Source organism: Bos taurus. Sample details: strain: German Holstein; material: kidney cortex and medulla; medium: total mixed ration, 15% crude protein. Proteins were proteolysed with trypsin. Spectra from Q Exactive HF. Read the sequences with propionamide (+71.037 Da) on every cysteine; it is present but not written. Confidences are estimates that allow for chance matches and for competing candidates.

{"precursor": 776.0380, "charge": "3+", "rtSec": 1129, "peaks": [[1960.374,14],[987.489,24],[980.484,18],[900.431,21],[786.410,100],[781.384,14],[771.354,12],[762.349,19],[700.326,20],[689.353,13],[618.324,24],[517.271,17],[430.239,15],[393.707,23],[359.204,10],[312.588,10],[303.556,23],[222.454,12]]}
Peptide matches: {"KEHASIDAQSGSGASNPATSASPR": 0.90}
Calculated monoisotopic mass: 2325.0945 Da
Precursor mass error: -1.0 ppm
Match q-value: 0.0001
Protein: NAD-dependent protein deacetylase sirtuin-2 (SIRT2, F6QK60)
Residues: 414-437
Precursor neutral mass: 2325.092 Da
Annotated peaks:
- y3, 359.20
- y4, 430.24
- y5, 517.27
- y6, 618.32
- y7, 689.35
- y8, 786.41
- y8(2+), 393.71
- y10, 987.49
- b7, 781.38
- b9, 980.48
- b16-NH3(2+), 762.35